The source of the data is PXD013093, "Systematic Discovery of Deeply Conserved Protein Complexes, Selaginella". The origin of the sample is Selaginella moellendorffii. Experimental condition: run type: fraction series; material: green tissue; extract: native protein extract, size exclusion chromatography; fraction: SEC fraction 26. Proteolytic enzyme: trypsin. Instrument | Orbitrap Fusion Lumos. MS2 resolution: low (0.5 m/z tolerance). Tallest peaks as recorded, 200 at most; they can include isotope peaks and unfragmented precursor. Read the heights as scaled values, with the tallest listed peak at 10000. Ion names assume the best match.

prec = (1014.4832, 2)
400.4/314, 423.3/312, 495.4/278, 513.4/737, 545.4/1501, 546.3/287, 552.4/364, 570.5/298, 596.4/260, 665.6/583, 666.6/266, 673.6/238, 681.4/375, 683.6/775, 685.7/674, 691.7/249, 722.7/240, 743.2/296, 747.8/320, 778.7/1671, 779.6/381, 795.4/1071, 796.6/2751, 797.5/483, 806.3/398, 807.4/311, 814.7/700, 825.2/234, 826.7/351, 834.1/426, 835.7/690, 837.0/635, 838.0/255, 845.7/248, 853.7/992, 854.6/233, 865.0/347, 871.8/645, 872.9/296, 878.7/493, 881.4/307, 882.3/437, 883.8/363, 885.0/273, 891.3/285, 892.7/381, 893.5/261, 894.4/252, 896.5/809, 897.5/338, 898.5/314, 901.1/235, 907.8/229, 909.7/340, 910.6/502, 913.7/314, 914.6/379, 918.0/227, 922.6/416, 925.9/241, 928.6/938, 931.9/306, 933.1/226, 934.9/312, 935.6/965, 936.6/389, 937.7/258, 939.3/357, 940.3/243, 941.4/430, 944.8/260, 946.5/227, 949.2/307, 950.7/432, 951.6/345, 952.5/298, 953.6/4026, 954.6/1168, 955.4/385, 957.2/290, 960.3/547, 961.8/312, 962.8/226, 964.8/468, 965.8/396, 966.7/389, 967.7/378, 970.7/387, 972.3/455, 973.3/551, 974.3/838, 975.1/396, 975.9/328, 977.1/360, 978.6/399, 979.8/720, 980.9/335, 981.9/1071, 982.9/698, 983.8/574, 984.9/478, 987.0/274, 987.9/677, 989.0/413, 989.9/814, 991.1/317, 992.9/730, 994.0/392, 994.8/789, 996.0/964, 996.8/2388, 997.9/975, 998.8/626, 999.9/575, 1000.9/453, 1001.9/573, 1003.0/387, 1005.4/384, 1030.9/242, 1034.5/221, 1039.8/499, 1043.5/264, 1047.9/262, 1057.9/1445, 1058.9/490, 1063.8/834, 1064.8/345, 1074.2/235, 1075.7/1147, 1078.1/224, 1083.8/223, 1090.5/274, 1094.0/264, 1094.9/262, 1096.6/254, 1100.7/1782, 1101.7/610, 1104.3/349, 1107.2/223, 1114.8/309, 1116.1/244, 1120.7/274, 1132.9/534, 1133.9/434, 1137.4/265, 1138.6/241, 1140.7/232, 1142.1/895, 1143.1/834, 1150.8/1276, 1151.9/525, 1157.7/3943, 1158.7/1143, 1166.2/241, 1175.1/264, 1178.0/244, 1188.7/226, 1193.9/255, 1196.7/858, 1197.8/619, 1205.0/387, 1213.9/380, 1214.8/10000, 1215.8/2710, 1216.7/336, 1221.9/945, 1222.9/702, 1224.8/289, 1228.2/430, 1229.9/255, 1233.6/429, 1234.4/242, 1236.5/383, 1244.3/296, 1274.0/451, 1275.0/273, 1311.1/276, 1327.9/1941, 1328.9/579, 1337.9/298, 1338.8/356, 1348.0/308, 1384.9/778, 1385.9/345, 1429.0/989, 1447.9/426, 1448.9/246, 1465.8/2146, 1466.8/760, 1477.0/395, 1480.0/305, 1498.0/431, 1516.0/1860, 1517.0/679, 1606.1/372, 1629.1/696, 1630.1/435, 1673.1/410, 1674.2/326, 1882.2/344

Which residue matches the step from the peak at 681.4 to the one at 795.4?
gap=114.0; residue=asparagine (N); residue mass=114.0

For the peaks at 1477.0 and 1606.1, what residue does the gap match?
The two peaks differ by 129.1; this matches glutamate (E), residue mass 129.0.

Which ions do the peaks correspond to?
552.4,y4
681.4,y5 +E
795.4,y6 +N
896.5,y7 +T
953.6,y8 +G
1100.7,y9 +F
1157.7,y10 +G
1214.8,y11 +G
1327.9,y12 +I
1429.0,y13 +T
1516.0,y14 +S
400.4,b5
814.7,b9
871.8,b10 +G
928.6,b11 +G
1075.7,b12 +F
1132.9,b13 +G
1348.0,b15 +TN
1477.0,b16 +E
1606.1,b17 +E
778.7,y6-NH3
935.6,y8-H2O
1196.7,y11-H2O
495.4,b6-H2O
683.6,b8-H2O
796.6,b9-H2O
853.7,b10-H2O
1057.9,b12-H2O
1114.8,b13-H2O
779.6,y6-NH3 M+1
797.5,b9-H2O M+1
854.6,b10-H2O M+1
872.9,b10 M+1
897.5,y7 M+1
954.6,y8 M+1
1058.9,b12-H2O M+1
1101.7,y9 M+1
1133.9,b13 M+1
1158.7,y10 M+1
1197.8,y11-H2O M+1
1328.9,y12 M+1
1517.0,y14 M+1

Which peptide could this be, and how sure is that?
GATAVISTIGGFGTNEEM(+15.99)EK
Match confidence: firm, 99%

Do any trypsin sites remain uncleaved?
No.

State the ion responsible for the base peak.
The peak at m/z 1214.8 is y11: the last 11 residues (GGFGTNEEMEK), charge 1+.

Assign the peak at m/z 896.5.
That peak, m/z 896.5, is y7: the last 7 residues (TNEEMEK), charge 1+.

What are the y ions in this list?
y4, y5, y6, y7, y8, y9, y10, y11, y12, y13 and y14.